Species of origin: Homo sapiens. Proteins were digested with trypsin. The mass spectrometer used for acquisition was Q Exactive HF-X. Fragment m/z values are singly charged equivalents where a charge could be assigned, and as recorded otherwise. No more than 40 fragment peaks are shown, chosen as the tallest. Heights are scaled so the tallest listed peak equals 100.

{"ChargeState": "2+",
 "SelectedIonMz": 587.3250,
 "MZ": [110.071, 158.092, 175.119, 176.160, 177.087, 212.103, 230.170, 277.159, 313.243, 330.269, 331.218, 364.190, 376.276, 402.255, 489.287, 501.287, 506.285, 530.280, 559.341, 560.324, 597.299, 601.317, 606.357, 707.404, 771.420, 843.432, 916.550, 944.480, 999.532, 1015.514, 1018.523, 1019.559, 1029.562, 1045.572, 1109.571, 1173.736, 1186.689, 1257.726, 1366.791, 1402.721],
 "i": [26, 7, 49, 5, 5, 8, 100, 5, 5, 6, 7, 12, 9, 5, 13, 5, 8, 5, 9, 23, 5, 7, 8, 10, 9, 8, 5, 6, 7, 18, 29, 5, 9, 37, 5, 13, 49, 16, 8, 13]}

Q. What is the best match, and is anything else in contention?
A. (tmt)-TASAPNLDR (high)

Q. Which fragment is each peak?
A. intact tag at 230.170, y1 at 175.119, b4 at 560.324, b3 at 489.287, b6 at 771.420, y8 at 843.432, b8 at 999.532, y1-17 at 158.092, b1 at 331.218, y5-17 at 597.299, b2 at 402.255

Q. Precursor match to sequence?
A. Calculated m/z: 587.3249; error: +0.2 ppm.

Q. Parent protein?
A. Isoform 2 of Liprin-beta-1 (PPFIBP1, Q86W92-2), residues 521 to 529.